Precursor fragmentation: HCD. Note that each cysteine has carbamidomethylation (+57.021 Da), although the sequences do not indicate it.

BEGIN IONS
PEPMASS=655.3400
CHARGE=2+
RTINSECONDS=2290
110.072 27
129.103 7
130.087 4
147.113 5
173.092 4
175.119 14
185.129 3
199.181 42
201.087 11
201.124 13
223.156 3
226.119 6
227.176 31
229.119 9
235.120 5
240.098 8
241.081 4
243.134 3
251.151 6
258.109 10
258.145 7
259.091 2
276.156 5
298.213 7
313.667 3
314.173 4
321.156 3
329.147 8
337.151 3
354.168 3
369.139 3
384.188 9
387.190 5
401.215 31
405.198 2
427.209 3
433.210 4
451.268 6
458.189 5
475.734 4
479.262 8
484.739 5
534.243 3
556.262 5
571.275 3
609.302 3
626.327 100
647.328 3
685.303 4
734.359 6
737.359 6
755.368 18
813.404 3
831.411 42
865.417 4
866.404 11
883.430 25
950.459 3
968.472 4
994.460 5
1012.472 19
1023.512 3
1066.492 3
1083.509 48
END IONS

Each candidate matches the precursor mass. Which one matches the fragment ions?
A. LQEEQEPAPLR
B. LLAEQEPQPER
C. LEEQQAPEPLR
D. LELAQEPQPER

Result: B, LLAEQEPQPER. Looking at matched b and y ions, we get 1 for A, 10 for B, 2 for C and 7 for D.

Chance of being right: 99%
Explained peaks: AE-CO internal 173.092, y1 175.119, LA internal 185.129, a2 199.181, AE internal 201.087, PQ internal 226.119, b2 227.176, EQ-H2O internal 240.098, EQ internal 258.109, b3 298.213, y5++ 313.667, LAE internal 314.173, AEQ internal 329.147, y3-NH3 384.188, y3 401.215, y7-H2O++ 433.210, AEQE internal 458.189, y5-NH3 609.302, y5 626.327, y6-H2O 737.359, y6 755.368, y7-H2O 865.417, y7-NH3 866.404, y7 883.430, y8-H2O 994.460, y8 1012.472, y9-NH3 1066.492, y9 1083.509